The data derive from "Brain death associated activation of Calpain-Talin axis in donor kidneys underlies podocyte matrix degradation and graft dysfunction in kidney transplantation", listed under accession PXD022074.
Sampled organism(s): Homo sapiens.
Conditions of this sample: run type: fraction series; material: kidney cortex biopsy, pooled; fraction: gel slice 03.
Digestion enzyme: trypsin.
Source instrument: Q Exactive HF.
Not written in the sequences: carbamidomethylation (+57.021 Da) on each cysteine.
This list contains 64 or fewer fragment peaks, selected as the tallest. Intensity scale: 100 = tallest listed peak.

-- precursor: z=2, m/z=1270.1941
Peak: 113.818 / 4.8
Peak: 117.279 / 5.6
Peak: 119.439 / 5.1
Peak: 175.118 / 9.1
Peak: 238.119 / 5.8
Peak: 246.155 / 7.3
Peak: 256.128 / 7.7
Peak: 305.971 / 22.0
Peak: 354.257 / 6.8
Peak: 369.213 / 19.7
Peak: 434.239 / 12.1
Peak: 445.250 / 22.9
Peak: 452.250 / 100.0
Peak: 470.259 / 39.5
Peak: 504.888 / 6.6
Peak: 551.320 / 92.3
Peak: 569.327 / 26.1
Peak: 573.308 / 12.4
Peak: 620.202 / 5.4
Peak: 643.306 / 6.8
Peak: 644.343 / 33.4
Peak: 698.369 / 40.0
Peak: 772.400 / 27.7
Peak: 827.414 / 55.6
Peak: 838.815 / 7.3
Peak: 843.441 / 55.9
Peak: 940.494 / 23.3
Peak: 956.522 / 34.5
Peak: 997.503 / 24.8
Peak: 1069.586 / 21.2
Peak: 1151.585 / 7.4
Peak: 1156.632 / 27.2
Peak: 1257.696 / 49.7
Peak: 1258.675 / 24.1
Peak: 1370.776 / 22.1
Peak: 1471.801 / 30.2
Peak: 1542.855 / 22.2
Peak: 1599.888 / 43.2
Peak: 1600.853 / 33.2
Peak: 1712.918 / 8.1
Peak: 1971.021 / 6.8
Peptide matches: {"[+26.0157]-AGTLTVEELGATLTSLLAQAQAQAR": "90%"}
Modified residues: an acetaldehyde adduct on the N-terminus | Theoretical neutral mass: 2538.3653 Da | Mass error: +3.3 ppm | Matched intensity: 81% | Bonds covered: 20 of 24
Marked peaks: 175.118 y1 | 238.119 b3-H2O | 246.155 y2 | 256.128 b3 | 369.213 b4 | 445.250 y4 | 452.250 b5-H2O | 470.259 b5 | 551.320 b6-H2O | 569.327 b6 | 573.308 y5 | 644.343 y6 | 698.369 b7 | 772.400 y7 | 827.414 b8 | 843.441 y8 | 940.494 b9 | 956.522 y9 | 1151.585 b12-H2O | 1156.632 y11 | 1257.696 y12 | 1370.776 y13 | 1471.801 y14 | 1542.855 y15 | 1599.888 y16 | 1971.021 y19